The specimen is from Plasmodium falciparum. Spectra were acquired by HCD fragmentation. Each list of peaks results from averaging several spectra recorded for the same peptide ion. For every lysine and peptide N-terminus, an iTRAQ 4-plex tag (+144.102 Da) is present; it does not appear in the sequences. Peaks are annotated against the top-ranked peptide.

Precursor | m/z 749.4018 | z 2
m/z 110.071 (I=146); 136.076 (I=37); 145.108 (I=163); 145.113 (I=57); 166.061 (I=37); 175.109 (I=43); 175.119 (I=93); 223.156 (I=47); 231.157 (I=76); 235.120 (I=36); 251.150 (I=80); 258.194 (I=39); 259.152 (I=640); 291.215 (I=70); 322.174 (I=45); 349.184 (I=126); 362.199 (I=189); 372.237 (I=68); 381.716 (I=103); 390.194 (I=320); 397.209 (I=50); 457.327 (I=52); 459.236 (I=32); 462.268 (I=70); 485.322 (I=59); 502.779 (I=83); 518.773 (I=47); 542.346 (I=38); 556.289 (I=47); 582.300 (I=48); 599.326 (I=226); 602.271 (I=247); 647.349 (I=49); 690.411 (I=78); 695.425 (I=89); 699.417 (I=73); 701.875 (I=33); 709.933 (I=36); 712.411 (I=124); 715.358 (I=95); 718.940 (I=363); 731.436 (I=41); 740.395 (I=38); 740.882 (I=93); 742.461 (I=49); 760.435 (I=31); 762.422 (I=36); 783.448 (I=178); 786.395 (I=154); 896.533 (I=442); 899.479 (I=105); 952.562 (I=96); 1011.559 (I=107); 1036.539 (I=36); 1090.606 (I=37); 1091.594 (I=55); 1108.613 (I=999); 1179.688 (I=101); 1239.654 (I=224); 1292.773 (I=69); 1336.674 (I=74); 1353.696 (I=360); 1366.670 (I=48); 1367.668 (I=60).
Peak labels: y10 at 1108.61; b1 at 259.15; y8 at 896.53; b2 at 390.19; b4 at 602.27; y5 at 599.33; y11 at 1239.65; a2 at 362.20; y7 at 783.45; intact tag at 145.11; b6 at 786.40; immonium H at 110.07; y3 at 349.18; y6 at 712.41; y9 at 1011.56; b7 at 899.48; b5 at 715.36; y1 at 175.12; p-17^2+ at 740.88; int IH at 251.15; a1 at 231.16; y4 at 462.27; y10-17 at 1091.59; int PDLA at 397.21; int PDLAIH at 647.35; y5-17 at 582.30; int IH-28 at 223.16; b8^2+ at 518.77; p-18^2+ at 740.40; y10-18 at 1090.61; b8 at 1036.54
Putative IDs:
- NMPDLAIHISSR (very high)
Modified residues: only the fixed ones
Explained intensity: 68%
Order taken from the database: none